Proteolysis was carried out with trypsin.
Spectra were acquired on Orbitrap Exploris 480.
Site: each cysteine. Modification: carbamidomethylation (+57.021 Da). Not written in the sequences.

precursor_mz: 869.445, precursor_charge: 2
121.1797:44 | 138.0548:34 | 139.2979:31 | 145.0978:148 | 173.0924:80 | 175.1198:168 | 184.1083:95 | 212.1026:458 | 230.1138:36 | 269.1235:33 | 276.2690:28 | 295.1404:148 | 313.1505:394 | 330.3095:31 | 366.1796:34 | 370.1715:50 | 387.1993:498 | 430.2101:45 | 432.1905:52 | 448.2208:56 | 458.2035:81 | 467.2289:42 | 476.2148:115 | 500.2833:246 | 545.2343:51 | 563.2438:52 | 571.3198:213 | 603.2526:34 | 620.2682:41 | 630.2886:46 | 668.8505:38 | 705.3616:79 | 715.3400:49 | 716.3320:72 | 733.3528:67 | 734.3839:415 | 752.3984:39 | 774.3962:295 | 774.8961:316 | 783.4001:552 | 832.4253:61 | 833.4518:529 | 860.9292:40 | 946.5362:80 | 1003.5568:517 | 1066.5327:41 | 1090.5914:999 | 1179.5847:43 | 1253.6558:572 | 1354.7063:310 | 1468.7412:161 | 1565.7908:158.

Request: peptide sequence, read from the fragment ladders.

Since the precursor at m/z 869.445 has charge 2+, its neutral mass is 1736.875 Da.

The y ladder begins at 19.018 (water plus a proton) and is read from the C-terminus:
y1 175.1198: +156.1020 = R
y3 387.1993: +212.0795 = a gap that may be D + P (this step gives no order)
y4 500.2833: +113.0840 = L/I
y5 571.3198: +71.0365 = A
y6 734.3839: +163.0641 = Y
y7 833.4518: +99.0679 = V
y8 946.5362: +113.0844 = L/I
y9 1003.5568: +57.0206 = G
y10 1090.5914: +87.0346 = S
y11 1253.6558: +163.0644 = Y
y12 1354.7063: +101.0505 = T
y13 1468.7412: +114.0349 = N
y14 1565.7908: +97.0496 = P
Final y -> MH+: 172.09 = a gap that may be A + T (this step gives no order)

Sequence with mass gaps: {172.09}PNTYSGLVYAL{212.0795}R. L = Leu or Ile.

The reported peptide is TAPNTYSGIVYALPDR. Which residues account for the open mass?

TA weighs 172.085, for the gap of 172.09.
PD weighs 212.080, for the gap of 212.0795.
Its calculated mass is 1736.873 Da, and the precursor gives 1736.875.

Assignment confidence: 99%
Assignments: y10 at 1090.5914; y11 at 1253.6558; y14^2 at 783.4001; y7 at 833.4518; y9 at 1003.5568; y3 at 387.1993; PN internal at 212.1026; y6 at 734.3839; PNT internal at 313.1505; y14-NH3^2 at 774.8961; y12 at 1354.7063; y14-H2O^2 at 774.3962; y4 at 500.2833; y5 at 571.3198; y1 at 175.1198; y13 at 1468.7412; y14 at 1565.7908; PNT-H2O internal at 295.1404; a2 at 145.0978; PNTY internal at 476.2148; PN-CO internal at 184.1083; y8 at 946.5362; b2 at 173.0924; PNTYS internal at 563.2438; y3-NH3 at 370.1715; b6-H2O at 630.2886; b5-H2O at 467.2289; PNTYSG internal at 620.2682; parent-NH3^2 at 860.9292; y12-H2O^2 at 668.8505; b4-H2O at 366.1796